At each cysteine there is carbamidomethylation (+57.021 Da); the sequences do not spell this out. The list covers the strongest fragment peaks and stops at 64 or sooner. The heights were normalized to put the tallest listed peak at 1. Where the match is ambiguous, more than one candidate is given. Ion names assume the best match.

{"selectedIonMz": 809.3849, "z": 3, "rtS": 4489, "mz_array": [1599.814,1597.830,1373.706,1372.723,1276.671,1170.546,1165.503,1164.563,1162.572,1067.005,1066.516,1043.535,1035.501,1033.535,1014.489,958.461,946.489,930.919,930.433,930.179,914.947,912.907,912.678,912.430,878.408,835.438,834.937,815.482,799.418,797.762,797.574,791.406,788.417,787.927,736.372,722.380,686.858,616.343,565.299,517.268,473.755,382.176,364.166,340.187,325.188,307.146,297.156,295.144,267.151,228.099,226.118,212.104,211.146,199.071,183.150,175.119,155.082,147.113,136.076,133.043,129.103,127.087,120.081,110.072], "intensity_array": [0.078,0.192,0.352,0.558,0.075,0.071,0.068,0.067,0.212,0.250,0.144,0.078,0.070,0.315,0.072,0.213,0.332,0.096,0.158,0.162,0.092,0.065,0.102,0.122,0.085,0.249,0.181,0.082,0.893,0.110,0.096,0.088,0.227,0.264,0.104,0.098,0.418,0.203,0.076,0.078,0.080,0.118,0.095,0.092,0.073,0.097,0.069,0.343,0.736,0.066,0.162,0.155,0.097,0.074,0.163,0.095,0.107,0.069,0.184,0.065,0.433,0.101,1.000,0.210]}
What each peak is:
  147.113 y1 +K
  307.146 y2 +C
  736.372 y5 +CRL
  946.489 y7 +PL
  473.755 y7++
  1033.535 y8 +S
  517.268 y8++
  1162.572 y9 +E
  1372.723 y11 +PI
  686.858 y11++
  722.380 y12++ +A
  1597.830 y14 +PG
  799.418 y14++
  834.937 y15++ +A
  914.947 y16++ +C
  958.461 y17++ +S
  1066.516 y19++ +SE
  295.144 b2 +FF
  382.176 b3 +S
  129.103 y1-H2O
  1014.489 y18-NH3++
  364.166 b3-H2O
  267.151 a2
  127.087 int(PG-CO)
  155.082 int(PG)
  183.150 int(PI-CO)
  211.146 int(PI)
  226.118 int(APG)
  297.156 int(APGA)
  340.187 int(PIE)
  565.299 int(PGAPIE)
  120.081 F immonium
  133.043 C(cam) immonium
  835.438 y15++ isotope
Peptide call: FFSESCAPGAPIESPLCRLCK
Confidence: 0.99
Next best: none
Mods: only the fixed ones
Precursor mass error: +4.1 ppm
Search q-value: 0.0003
Neutral mass: 2425.133 Da
Residues the ladder does not order: P8-G9, P11-I12, P15-L16, C17-L19

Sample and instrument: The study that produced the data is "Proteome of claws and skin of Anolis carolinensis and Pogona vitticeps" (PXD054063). Organisms in this study: Anolis carolinensis and Pogona vitticeps. Experimental condition: material: back skin. Proteolysis: trypsin. Data were collected with HCD fragmentation on Orbitrap Exploris 480.